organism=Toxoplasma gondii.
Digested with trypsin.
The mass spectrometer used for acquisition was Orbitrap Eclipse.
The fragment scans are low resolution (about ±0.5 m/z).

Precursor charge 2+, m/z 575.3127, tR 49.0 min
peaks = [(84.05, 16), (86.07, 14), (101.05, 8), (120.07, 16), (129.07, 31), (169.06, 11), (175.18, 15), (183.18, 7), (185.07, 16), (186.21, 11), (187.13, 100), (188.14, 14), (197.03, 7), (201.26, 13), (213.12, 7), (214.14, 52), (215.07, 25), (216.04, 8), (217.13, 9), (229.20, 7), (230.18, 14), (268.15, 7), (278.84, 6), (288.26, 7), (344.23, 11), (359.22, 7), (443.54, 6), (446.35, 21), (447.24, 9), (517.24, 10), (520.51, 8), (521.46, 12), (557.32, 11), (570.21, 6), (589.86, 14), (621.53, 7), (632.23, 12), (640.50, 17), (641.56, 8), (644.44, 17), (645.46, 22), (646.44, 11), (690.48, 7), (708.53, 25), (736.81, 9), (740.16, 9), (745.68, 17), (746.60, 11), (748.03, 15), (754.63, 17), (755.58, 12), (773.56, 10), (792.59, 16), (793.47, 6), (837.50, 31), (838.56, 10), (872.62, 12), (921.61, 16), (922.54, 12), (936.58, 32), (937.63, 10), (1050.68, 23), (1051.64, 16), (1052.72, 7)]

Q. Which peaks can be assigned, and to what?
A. immonium L/I = 86.07, y1-H2O = 129.07, b2-NH3 = 197.03, b2 = 214.14, y4 = 520.51, y5 = 621.53, y6-H2O = 690.48, y6 = 708.53, y7 = 837.50, y7 isotope = 838.56, y8 = 936.58, y8 isotope = 937.63, y9 = 1050.68, y9 isotope = 1051.64

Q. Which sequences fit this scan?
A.
1) VNVESTLM[+15.9949]LK (very strong)

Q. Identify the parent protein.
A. Uncharacterized protein (TGME49_255160, S8F0C2), residues 344 to 353.

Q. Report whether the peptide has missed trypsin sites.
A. There are none.

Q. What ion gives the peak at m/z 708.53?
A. For m/z 708.53, the assignment is y6: the last 6 residues (STLMLK), charge 1+.